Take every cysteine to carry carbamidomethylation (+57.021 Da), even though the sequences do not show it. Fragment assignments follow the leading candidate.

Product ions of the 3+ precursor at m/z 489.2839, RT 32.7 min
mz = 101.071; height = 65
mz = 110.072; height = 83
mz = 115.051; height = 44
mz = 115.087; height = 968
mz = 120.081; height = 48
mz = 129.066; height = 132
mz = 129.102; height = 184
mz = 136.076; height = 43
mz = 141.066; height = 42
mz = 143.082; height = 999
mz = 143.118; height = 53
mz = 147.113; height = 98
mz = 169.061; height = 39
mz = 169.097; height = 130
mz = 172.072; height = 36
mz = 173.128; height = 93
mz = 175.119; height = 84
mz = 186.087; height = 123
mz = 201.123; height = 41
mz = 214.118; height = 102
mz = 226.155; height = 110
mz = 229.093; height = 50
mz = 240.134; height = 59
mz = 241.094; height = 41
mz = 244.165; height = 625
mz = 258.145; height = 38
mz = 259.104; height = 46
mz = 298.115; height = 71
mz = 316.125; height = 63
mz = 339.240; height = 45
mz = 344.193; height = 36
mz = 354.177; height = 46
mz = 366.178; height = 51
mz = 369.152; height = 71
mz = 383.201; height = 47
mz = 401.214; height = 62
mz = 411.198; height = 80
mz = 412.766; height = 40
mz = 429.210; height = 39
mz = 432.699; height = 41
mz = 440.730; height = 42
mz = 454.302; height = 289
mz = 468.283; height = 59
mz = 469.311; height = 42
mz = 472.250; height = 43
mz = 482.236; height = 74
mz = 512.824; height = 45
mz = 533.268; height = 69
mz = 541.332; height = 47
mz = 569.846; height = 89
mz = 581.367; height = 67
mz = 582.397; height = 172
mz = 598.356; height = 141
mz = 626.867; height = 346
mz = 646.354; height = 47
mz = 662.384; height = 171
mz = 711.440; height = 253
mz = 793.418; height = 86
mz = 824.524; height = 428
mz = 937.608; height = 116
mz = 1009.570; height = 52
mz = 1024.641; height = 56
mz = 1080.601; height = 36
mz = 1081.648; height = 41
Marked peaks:
int. AG-CO 101.07
int. GG 115.05
a2 115.09
int. AG 129.07
y1-H2O 129.10
b2 143.08
y1 147.11
int. GGG 172.07
int. SI-CO 173.13
int. AGG 186.09
int. SI 201.12
b3 214.12
y2-H2O 226.16
int. GGGG 229.09
int. EK-H2O 240.13
y2 244.17
int. EK 258.15
int. GGGS 259.10
y3-H2O 339.24
y7++ 412.77
y4 454.30
int. IEKP 468.28
y8++ 469.31
y9++ 512.82
y10++ 541.33
y11++ 569.85
y5 582.40
y12++ 598.36
y13++ 626.87
y14++ 662.38
y6 711.44
y7 824.52
y8 937.61
y9 1024.64
Top candidate: AAAGGGGSIIEKPLPK
Conf.: 99%
Alternatives: n/a
Modified residues: none; Elemental formula: C65H112N18O20; Calculated monoisotopic mass: 1464.8300 Da; Share of listed intensity explained: 78%; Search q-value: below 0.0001; Source protein: NAD-dependent epimerase/dehydratase family protein (MXAN_3506, Q1D6M3); Protein positions: 258-273; Species: Myxococcus xanthus; Neutral mass: 1464.830 Da; Order not shown by the fragments: P13-L14

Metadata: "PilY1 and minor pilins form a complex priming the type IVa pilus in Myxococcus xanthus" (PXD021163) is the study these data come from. The biological material was derived from Myxococcus xanthus DK 1622. Cleaved with trypsin. The mass spectrometer was Q Exactive.